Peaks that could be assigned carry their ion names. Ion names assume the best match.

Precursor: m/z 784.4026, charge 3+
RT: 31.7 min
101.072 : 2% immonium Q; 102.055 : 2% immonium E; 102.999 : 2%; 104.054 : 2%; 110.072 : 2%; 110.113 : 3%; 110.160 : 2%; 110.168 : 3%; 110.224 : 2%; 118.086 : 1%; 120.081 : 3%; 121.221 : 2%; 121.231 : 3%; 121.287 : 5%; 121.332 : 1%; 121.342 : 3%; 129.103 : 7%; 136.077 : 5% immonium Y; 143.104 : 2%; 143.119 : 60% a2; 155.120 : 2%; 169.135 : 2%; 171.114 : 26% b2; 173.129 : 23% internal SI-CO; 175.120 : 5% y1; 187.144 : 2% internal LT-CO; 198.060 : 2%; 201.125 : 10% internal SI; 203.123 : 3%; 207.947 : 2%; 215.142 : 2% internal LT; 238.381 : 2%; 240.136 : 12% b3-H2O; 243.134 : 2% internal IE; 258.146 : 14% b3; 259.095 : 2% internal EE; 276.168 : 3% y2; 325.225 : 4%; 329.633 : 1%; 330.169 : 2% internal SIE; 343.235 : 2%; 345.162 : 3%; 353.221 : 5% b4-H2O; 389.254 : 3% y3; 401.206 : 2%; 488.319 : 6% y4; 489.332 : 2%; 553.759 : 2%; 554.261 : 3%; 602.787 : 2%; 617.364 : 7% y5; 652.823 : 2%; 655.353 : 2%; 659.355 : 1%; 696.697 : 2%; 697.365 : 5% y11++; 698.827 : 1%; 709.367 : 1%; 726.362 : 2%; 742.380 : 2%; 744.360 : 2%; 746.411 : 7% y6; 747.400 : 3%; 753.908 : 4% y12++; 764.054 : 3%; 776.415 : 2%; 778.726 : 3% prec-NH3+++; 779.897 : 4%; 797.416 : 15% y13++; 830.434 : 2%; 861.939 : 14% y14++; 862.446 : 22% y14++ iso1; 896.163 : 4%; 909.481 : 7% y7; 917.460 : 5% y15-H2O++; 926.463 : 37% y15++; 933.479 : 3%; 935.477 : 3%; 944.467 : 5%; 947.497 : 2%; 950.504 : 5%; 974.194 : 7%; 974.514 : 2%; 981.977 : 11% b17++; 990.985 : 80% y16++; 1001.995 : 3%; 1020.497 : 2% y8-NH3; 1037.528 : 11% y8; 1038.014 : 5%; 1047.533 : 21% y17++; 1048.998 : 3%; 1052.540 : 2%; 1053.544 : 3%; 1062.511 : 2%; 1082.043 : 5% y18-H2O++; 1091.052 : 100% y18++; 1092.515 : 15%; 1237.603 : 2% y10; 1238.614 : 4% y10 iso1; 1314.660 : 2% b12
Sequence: AVSIEEESLRAEQYEEVLTR - 99%
Modifications: none
Elemental formula: C100H163N27O38
Monoisotopic mass: 2350.1652 Da
Mass error: +8.8 ppm
Explained intensity: 76%
Bonds covered: 17 of 19
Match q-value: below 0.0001
Protein match: Coenzyme PQQ synthesis protein E (DEACI_2421, A0A8S0VXB5)
Position in protein: 181-200
Taxon: Acididesulfobacillus acetoxydans
Precursor neutral mass: 2350.186 Da
Order taken from the database: A1-V2, A11-E12

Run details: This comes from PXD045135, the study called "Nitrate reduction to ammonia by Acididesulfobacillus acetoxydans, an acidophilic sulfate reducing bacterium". The analysed material came from Acididesulfobacillus acetoxydans. The sample: strain: DSM 29876; material: cells; medium: anoxic basal medium with glycerol and yeast extract; time: mid-exponential phase; treatment: nitrate as electron acceptor (20 mM nitrate). Digestion enzyme: trypsin. Which instrument and fragmentation? Orbitrap Exploris 480 and HCD.